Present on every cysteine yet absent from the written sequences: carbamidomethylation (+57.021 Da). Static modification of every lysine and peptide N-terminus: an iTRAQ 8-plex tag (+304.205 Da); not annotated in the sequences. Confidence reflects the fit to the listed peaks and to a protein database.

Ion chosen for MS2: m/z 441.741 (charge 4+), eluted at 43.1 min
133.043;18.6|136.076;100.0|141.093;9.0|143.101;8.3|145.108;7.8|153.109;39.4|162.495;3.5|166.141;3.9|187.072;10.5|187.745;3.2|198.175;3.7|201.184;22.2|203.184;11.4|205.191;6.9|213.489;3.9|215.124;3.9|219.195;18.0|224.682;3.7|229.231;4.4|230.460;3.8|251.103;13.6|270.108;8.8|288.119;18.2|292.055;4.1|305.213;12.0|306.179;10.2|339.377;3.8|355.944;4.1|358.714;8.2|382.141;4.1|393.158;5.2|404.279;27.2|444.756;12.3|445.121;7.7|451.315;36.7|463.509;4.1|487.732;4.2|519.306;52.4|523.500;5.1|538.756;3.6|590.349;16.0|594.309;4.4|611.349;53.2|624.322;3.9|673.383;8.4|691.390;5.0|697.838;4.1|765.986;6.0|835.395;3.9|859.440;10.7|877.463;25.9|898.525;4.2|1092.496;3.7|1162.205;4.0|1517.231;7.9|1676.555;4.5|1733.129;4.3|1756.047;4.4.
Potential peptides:
#1 VDATADYICK	firm, 99%
Modified residues: only the fixed ones
Formula: C63[13C]14H126N18[15N]2O24S
Bond coverage: 7 of 9
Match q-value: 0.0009
Protein match: ATP-citrate synthase (Acly, P16638)
Location: 221-230
Measured neutral mass: 1762.935 Da
Residues the ladder does not order: A5-D6, Y7-I8
Fragment assignments: C(cam) immonium (133.043), Y immonium (136.076), internal DA (187.072), internal DAT-H2O (270.108), internal DAT (288.119), tag ion (305.213), y2^2+ (306.179), b1 (404.279), y1 (451.315), b2 (519.306), b3 (590.349), y2-NH3 (594.309), y2 (611.349), b4-H2O (673.383), b4 (691.390), b6-H2O (859.440), b6 (877.463)

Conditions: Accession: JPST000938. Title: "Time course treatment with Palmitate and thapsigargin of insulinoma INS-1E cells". Species sampled: Rattus rattus. Conditions of this sample: material: INS-1E insulinoma cells; strain: INS-1E. Protease: trypsin. MS instrument: LTQ Orbitrap Velos | fragmentation: HCD.